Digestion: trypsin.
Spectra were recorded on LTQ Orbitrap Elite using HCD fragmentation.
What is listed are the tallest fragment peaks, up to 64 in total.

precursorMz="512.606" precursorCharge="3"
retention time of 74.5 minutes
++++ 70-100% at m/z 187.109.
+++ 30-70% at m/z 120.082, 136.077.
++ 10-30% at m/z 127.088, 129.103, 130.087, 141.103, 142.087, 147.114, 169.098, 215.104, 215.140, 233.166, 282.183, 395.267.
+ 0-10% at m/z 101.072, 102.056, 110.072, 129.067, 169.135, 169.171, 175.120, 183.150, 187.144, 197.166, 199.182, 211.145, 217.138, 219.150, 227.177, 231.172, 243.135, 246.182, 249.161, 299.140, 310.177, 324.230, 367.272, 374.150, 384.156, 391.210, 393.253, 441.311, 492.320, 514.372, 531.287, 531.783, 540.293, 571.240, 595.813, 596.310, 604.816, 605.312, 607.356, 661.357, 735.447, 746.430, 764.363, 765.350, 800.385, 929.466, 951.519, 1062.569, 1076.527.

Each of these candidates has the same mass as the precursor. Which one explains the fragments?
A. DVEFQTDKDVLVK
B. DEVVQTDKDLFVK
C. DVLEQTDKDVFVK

C (DVLEQTDKDVFVK).

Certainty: 0.99
Identified fragments: 101.072: imm Q; 102.056: imm E; 120.082: imm F; 129.103: y1-18; 130.087: y1-17; 147.114: y1; 187.109: a2; 215.104: b2; 215.140: internal LE-28; 243.135: internal LE; 246.182: y2; 310.177: b3-18; 393.253: y3; 492.320: y4; 531.287: y9-18^2; 531.783: y9-17^2; 540.293: y9^2; 595.813: y10-18^2; 596.310: y10-18^2 M+1; 604.816: y10^2; 607.356: y5; 661.357: y11^2; 735.447: y6; 929.466: b8; 951.519: y8